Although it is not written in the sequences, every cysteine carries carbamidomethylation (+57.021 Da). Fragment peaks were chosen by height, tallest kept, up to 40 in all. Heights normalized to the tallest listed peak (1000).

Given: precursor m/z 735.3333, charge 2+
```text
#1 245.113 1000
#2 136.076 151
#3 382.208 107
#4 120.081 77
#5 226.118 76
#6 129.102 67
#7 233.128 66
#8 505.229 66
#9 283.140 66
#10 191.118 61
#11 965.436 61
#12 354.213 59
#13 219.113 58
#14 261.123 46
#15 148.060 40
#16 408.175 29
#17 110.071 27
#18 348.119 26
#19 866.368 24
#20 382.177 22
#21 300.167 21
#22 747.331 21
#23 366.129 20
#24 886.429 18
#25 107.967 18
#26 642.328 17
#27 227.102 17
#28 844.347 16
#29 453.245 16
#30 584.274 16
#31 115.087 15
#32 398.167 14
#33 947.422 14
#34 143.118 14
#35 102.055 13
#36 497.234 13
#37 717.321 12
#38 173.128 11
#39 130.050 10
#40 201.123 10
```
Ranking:
1. AFYSDPQGVPYPE (confidence 0.99)
Mods: none
Elemental formula: C69H92N14O22
Calculated monoisotopic mass: 1468.6511 Da
Mass error: +0.7 ppm
Backbone bonds with an ion: 8 of 12
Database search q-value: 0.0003
Organism: Homo sapiens
Measured neutral mass: 1468.652 Da
What each peak is:
  102.055 imm. E
  120.081 imm. F
  130.050 y1-H2O
  136.076 imm. Y
  148.060 y1
  191.118 a2
  219.113 b2
  226.118 int. PQ
  227.102 y2-H2O
  233.128 int. PY-CO
  245.113 y2
  261.123 int. PY
  283.140 int. PQG
  348.119 int. YSD-H2O
  366.129 int. YSD
  382.177 b3
  382.208 int. PQGV
  398.167 int. DPQG
  408.175 y3
  505.229 y4
  642.328 int. PQGVPY
  866.368 b8
  886.429 y8
  947.422 b9-H2O
  965.436 b9

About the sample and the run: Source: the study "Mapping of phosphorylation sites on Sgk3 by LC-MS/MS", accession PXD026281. The sample comes from Homo sapiens. Experimental condition: strain: HEK 293T cells (expression host); material: purified recombinant Sgk3 protein; extract: GluC digest. The digesting enzyme was Glu-C. MS instrument: Q Exactive. Fragment m/z values are singly charged equivalents where a charge could be assigned, and as recorded otherwise.